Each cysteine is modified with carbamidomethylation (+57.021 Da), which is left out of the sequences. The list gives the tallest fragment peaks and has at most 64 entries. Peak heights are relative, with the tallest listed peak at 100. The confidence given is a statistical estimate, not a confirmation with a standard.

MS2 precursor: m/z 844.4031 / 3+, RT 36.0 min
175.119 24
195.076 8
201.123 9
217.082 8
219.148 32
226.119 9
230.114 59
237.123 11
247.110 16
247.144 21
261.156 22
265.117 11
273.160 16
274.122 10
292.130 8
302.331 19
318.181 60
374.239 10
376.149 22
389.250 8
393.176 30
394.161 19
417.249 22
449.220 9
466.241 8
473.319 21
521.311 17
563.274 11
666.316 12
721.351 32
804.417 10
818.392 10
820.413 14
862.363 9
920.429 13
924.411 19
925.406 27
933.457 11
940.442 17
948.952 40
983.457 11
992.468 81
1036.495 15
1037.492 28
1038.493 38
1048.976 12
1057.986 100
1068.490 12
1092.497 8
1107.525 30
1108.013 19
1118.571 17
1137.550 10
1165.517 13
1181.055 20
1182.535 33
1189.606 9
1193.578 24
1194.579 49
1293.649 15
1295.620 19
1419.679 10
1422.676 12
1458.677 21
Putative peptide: AVFVMSGGFSETEAGKESEDGLKR
Est. probability: 90%
Mods: none
Formula: C108H171N29O39S
Theoretical neutral mass: 2530.2010 Da
Mass error: -5.3 ppm
Measured neutral mass: 2530.187 Da
Order not shown by the fragments: A1-V2, G8-F9, T12-E13, G15-K16, S18-D20, G21-K23
Matched peaks: y1 (175.119), internal GFS (292.130), b3 (318.181), b4 (417.249), y4 (473.319), y7 (804.417), y15++ (818.392), y17++ (920.429), y8 (933.457), y18-NH3++ (940.442), y18++ (948.952), b10 (983.457), y19++ (992.468), y20-H2O++ (1048.976), y20++ (1057.986), y21++ (1107.525), y10 (1118.571), y22++ (1181.055), y11 (1189.606), y13 (1419.679)

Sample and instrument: Sample: Giardia duodenalis assemblage B. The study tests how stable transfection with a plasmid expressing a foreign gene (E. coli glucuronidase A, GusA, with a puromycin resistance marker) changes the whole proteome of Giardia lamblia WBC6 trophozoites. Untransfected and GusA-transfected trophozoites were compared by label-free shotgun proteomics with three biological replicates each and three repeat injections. Conditions of this sample: strain: WBC6; material: trophozoites; genotype: wild type (untransfected); medium: modified TYI-S-33. Protein digestion was performed with trypsin. Mass spectrometer Q Exactive HF, fragmentation HCD.